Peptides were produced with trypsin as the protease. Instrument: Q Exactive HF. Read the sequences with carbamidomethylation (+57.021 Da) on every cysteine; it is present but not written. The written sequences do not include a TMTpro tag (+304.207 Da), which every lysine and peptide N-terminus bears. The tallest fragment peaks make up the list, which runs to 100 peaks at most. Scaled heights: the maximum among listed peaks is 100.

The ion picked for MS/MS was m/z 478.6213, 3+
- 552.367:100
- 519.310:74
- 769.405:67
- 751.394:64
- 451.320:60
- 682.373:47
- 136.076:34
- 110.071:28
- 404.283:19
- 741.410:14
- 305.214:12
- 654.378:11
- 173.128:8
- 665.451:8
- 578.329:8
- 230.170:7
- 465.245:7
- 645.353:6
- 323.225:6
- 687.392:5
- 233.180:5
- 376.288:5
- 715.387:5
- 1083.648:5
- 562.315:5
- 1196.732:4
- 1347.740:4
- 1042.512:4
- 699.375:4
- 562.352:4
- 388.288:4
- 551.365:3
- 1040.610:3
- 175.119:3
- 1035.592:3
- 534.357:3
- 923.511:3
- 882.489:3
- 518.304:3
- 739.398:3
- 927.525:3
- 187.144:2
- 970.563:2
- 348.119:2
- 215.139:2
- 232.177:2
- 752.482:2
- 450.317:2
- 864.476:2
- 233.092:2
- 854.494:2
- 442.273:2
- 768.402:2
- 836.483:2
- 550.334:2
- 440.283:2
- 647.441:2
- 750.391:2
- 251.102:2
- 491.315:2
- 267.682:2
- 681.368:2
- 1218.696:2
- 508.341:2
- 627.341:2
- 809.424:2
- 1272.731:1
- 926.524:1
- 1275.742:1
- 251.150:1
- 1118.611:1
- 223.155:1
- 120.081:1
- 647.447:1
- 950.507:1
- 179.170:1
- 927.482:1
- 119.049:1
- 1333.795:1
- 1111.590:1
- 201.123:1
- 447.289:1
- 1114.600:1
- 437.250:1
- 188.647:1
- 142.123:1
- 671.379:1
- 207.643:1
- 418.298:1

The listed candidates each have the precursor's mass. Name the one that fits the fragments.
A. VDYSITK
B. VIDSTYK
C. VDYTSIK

Option A: VDYSITK. b and y ions that find a matching peak: 9 for A, 2 for B and 5 for C.

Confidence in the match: 99%
Peaks accounted for: imm Y (136.076) | internal SI-CO (173.128) | internal IT-CO (187.144) | internal SI (201.123) | internal IT (215.139) | internal YS-H2O (233.092) | internal YS (251.102) | y2-H2O++ (267.682) | intact tag (305.214) | a1 (376.288) | b1 (404.283) | y1 (451.320) | a2 (491.315) | b2 (519.310) | y2-H2O (534.357) | y2 (552.367) | y3-H2O (647.441) | a3 (654.378) | y3 (665.451) | b3 (682.373) | a4 (741.410) | b4-H2O (751.394) | y4 (752.482) | b4 (769.405) | a5 (854.494) | b5-H2O (864.476) | b5 (882.489)